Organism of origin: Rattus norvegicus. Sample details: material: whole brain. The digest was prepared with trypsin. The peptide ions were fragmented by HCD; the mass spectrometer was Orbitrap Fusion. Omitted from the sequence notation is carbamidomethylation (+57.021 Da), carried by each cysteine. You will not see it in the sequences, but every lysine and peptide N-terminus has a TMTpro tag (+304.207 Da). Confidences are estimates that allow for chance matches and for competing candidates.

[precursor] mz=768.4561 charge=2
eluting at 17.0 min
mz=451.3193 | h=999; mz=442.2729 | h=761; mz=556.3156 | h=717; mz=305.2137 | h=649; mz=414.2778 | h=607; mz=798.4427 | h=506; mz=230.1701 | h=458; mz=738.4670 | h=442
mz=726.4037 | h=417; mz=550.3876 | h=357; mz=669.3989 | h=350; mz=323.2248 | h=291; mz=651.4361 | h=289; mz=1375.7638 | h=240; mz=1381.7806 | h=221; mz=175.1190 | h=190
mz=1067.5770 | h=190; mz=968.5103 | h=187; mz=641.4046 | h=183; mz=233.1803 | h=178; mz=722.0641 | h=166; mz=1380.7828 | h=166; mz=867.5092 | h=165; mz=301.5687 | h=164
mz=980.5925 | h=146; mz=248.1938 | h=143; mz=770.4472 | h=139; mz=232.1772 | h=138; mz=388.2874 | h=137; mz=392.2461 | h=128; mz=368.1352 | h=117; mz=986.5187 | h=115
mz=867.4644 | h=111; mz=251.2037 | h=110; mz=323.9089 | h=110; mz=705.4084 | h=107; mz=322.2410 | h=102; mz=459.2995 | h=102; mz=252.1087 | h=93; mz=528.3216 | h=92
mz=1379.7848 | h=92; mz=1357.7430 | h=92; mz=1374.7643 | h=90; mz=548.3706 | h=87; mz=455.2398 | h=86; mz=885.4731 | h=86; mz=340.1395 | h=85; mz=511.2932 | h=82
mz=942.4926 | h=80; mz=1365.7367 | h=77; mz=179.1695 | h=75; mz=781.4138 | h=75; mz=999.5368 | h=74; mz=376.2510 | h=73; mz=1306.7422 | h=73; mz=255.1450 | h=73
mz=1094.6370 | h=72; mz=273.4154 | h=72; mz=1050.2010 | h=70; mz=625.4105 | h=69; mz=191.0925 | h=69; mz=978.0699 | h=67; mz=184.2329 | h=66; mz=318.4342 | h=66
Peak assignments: y1 = 451.3193, y2 = 550.3876, y3 = 651.4361, y4 = 738.4670, y5 = 867.5092, y6 = 980.5925, y7 = 1094.6370, b1 = 442.2729, b2 = 556.3156, b3 = 669.3989, b4 = 798.4427, b5 = 885.4731, b6 = 986.5187, b4-NH3 = 781.4138, b5-H2O = 867.4644, b6-H2O = 968.5103, b7-H2O = 1067.5770, a1 = 414.2778, a2 = 528.3216, a3 = 641.4046, a4 = 770.4472, cleaved tag = 305.2137
ID: HNLESTVK - near certain, 99%
Modified residues: only the fixed ones; Formula: C55[13C]14H116N14[15N]4O20; Mass error: +0.8 ppm; Backbone bonds with an ion: 7 of 7; Protein: RING-type E3 ubiquitin transferase (Dzip3, D4A1V8); Location: 841-848; Neutral mass: 1534.898 Da